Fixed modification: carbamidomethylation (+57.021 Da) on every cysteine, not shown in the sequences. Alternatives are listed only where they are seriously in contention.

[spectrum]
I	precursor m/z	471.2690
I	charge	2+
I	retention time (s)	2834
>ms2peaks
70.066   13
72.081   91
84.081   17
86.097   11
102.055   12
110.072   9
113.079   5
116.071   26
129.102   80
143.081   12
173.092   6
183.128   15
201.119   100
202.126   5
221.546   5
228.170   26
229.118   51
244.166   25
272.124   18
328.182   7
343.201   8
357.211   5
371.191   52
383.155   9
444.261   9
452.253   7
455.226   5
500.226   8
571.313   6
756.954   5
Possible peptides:
  VEAAEVVKP - almost certain, 99%
PTMs: none
Chemical formula: C42H72N10O14
Backbone bonds with an ion: 5 of 8
Observed mass: 940.523 Da
Order not shown by the fragments: V1-E2
Assignments:
- immonium V, 72.081
- b4, 371.191
- b2, 229.118
- y1, 116.071
- int(VK), 228.170
- y2, 244.166
- int(EAA), 272.124
- immonium K-NH3, 84.081
- immonium P, 70.066
- int(AA), 143.081
- immonium E, 102.055
- b5, 500.226
- y7^2, 357.211

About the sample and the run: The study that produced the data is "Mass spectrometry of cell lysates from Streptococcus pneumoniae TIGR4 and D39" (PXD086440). Organisms in this study: Streptococcus pneumoniae TIGR4 and Streptococcus pneumoniae D39. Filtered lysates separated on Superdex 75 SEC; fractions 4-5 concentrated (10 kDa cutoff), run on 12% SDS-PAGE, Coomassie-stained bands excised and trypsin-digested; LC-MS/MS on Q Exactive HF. Enzyme used for proteolysis: trypsin. MS/MS acquired on Q Exactive HF.